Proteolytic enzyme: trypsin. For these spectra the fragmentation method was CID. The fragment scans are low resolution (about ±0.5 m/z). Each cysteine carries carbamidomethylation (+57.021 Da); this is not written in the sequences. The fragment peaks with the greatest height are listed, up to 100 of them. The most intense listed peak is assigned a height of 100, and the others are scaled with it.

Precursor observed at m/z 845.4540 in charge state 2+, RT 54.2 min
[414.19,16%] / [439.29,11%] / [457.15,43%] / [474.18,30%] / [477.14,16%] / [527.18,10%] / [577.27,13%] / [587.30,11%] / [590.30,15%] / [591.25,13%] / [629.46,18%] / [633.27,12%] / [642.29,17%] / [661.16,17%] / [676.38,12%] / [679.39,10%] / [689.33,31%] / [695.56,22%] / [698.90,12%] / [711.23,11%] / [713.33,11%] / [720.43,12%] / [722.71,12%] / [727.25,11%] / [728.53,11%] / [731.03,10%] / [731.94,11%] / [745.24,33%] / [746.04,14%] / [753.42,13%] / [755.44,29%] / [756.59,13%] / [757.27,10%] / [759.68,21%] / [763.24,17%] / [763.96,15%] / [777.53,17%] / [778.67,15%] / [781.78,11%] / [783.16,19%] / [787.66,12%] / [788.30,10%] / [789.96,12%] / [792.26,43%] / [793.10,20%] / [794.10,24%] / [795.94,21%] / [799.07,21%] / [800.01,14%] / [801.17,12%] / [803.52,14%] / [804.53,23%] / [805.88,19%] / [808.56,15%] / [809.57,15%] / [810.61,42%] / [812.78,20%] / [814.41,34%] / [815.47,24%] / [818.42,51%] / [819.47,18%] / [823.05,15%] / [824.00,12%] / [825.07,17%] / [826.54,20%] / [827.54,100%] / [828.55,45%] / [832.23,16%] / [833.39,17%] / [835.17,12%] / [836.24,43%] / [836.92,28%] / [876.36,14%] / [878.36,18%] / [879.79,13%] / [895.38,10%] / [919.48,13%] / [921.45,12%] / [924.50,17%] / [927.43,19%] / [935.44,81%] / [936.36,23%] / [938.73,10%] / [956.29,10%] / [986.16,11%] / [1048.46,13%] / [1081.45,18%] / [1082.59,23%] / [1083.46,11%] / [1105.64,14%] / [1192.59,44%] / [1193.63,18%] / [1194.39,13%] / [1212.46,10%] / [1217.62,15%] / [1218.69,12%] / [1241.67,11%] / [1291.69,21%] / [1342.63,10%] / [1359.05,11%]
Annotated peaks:
- 642.29: b7
- 720.43: y8
- 755.44: b8
- 756.59: b8 isotope
- 777.53: y9
- 836.24: prec-18^2
- 878.36: y10
- 895.38: b10-18
- 935.44: y11
- 936.36: y11 isotope
- 1048.46: y12
- 1105.64: y13
- 1192.59: y14
- 1193.63: y14 isotope
- 1241.67: b14
- 1291.69: y15
- 1342.63: b15
Peptide: IDGLVSGIGTGGTITGSGK (0.99)
PTMs: none
Chemical formula: C71H124N20O27
Theoretical neutral mass: 1688.8945 Da
Explained intensity: 20%
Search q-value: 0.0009
Observed mass: 1688.893 Da
Residues whose order the peaks leave open: I1-L4, G12-I14, G16-K19